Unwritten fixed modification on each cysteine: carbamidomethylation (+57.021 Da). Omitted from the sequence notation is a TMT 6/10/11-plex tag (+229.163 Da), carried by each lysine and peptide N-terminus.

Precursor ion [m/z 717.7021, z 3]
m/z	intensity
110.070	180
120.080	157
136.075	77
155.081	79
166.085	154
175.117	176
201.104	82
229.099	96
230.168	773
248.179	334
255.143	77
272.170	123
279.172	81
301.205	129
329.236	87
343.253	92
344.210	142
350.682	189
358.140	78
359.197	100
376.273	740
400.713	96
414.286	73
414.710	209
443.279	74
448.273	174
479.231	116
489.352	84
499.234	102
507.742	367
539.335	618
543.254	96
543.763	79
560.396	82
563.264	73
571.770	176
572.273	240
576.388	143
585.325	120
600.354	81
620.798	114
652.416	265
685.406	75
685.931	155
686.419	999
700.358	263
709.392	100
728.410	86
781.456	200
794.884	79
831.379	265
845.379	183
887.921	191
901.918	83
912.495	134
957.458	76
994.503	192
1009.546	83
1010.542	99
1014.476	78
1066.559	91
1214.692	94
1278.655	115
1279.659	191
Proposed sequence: AFHDQEGAGPMEIYK (almost certain, 99%)
Share of listed intensity explained: 55% | Bonds covered: 14 of 14 | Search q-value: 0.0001 | Observed mass: 2150.084 Da | Order not shown by the fragments: none
Fragment ions: tag ion (230.17), y(1) (376.27), y(2) (539.34), b(7)++ (507.74), y(3) (652.42), b(4) (700.36), b(9)++ isotope (572.27), b(5)++ (414.71), y(4) (781.46), b(4)++ (350.68), Imm-H (110.07), b(9)++ (571.77), b(2) (448.27), Imm-F (120.08), y(5) (912.50), b(1) (301.21), b(3) (585.33), b(6)++ (479.23), b(7)-NH3++ (499.23), y(6) isotope (1010.54), int. PM (229.10), b(8)++ (543.25), y(7) (1066.56), y(6) (1009.55), int. PM-CO (201.10), int. GP (155.08), int. PME (358.14), b(7) (1014.48), Imm-Y (136.08), b(6) (957.46)

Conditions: Species listed for the study: Homo sapiens and Mus musculus. Conditions of this sample: method: TMT isobaric labelling, high pH reversed-phase fractionation, nanoLC-MS/MS DDA; fraction: fraction 11. The peptides result from digestion with trypsin. Fragmentation: HCD.